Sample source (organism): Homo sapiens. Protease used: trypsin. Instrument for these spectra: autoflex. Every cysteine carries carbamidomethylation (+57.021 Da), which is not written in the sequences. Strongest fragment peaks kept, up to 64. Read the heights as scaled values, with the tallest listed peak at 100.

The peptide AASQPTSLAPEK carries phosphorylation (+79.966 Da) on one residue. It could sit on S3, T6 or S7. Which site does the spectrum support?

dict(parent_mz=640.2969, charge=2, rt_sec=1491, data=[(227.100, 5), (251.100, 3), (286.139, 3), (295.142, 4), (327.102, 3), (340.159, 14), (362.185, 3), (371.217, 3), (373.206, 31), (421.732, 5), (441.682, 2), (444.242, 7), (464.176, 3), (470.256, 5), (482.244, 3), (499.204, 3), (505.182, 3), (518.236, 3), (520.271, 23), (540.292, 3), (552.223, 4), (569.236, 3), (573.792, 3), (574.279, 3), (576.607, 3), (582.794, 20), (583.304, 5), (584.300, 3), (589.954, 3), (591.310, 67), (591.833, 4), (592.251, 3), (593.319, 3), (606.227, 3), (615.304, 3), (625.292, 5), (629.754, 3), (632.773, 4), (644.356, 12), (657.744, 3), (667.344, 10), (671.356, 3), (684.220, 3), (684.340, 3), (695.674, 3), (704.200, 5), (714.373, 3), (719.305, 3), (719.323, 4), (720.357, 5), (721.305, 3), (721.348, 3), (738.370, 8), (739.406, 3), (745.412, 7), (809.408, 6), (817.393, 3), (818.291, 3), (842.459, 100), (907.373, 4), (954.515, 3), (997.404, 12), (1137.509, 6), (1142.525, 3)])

The evidence from y8²⁺ at 421.732, y7 at 745.412 and y8 at 842.459 fits S3 and not T6. Checked against y6 at 644.356, y7 at 745.412 and y8 at 842.459: S3 fits, no fit for S7. Site assignment: S3 (AAS(+79.97)QPTSLAPEK).

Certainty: firm, 99%
Peak annotations: {"842.46": "y8", "591.31": "p-H3PO4²⁺", "373.21": "y3", "520.27": "y10-H3PO4²⁺", "340.16": "b4-H3PO4", "644.36": "y6", "738.37": "b8-H3PO4", "745.41": "y7", "444.24": "y4", "809.41": "b9-H3PO4", "1137.51": "y10", "625.29": "b7-H3PO4", "470.26": "PTSLA internal", "421.73": "y8²⁺", "227.10": "PE internal", "540.29": "y5-NH3", "286.14": "PTS internal"}